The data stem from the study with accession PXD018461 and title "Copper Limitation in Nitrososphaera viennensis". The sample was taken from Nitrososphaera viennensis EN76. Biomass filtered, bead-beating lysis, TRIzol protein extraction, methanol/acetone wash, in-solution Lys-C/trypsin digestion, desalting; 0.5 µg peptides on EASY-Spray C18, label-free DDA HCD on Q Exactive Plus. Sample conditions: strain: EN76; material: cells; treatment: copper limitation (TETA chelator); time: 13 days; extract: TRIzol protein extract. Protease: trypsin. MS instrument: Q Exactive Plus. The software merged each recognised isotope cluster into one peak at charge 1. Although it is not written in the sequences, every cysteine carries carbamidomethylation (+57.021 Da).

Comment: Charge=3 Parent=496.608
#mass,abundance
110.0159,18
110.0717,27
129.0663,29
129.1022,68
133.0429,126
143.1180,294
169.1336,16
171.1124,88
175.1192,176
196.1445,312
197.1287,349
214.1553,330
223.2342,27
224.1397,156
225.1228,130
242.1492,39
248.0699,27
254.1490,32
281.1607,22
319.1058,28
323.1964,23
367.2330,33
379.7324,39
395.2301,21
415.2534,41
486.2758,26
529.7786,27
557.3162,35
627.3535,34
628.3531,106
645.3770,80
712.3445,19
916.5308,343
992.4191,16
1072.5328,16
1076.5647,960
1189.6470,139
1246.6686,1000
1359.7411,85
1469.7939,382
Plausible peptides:
1. QLGLCSAIAATARR (prob. 0.99)
Theoretical neutral mass: 1486.8038 Da | Explained intensity: 76% | Backbone bonds with an ion: 9 of 13 | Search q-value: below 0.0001 | Organism: Nitrososphaera viennensis | Order not fixed by the main ion series: A9-R13
Fragment ions:
immonium C(cam)	133.04
internal-LG-CO	143.12
internal-LG	171.11
y(1)	175.12
a(2)	214.16
b(2)-H2O	224.14
b(2)-NH3	225.12
b(2)	242.15
internal-CS	248.07
b(3)-H2O	281.16
internal-CSA	319.11
y(6) 2+	323.20
y(7) 2+	379.73
b(4)-NH3	395.23
y(8) 2+	415.25
y(4)-NH3	486.28
y(10)-H2O 2+	529.78
y(5)-NH3	557.32
y(6)-NH3	628.35
y(6)	645.38
b(7)-H2O	712.34
y(9)	916.53
y(10)	1076.56
y(11)	1189.65
y(12)	1246.67
y(13)	1359.74